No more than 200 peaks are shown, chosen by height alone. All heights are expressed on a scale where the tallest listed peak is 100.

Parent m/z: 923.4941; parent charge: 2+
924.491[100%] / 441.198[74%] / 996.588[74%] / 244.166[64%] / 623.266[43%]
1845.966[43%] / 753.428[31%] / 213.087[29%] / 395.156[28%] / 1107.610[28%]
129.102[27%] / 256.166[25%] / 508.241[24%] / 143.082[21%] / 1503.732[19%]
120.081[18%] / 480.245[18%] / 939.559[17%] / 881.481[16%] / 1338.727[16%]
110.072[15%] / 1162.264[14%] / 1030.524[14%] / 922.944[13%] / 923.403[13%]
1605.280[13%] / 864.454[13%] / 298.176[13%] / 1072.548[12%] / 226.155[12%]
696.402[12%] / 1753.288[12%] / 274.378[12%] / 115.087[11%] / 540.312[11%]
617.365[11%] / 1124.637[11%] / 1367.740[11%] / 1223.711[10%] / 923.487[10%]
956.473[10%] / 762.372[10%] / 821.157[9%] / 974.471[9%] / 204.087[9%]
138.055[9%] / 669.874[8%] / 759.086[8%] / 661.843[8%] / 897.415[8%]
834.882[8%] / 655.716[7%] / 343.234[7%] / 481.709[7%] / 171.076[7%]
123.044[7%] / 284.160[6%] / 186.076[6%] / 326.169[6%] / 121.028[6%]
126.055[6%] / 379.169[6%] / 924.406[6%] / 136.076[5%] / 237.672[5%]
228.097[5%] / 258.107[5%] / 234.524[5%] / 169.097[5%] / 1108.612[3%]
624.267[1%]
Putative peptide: (-17.03)-QAPDIDVQGPGSKLNVPK
Confidence: fairly high
Competing matches: none
Modified residues: cyclisation to pyroglutamate on the N-terminus; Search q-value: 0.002; From protein: Neuroblast differentiation-associated protein AHNAK (AHNAK, Q09666); Position in protein: 416-433; Precursor neutral mass: 1844.974 Da
Ion assignments: 129.102 y1-H2O, 226.155 y2-H2O, 244.166 y2, 326.169 internal-PDI, 343.234 y3, 395.156 b4, 441.198 internal-PDID, 480.245 a5, 508.241 b5, 623.266 b6, 624.267 b6 isotope, 669.874 y13++, 923.487 precursor++, 939.559 y9, 996.588 y10, 1107.610 y11-NH3, 1108.612 y11-NH3 isotope, 1124.637 y11, 1223.711 y12, 1338.727 y13, 1503.732 b15, 1845.966 precursor

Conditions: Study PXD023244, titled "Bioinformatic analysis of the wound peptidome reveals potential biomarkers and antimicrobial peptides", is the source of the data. The sample is from Homo sapiens. The study characterizes the low molecular weight peptidome of human wound fluids (sterile acute drainage fluid after mastectomy, and dressing fluid from non-infected and infected facial skin graft wounds) to find biomarkers and antimicrobial peptides. Sample details: material: wound fluid; method: Q Exactive HF-X, label free, data-dependent acquisition. Undigested sample; no protease applied.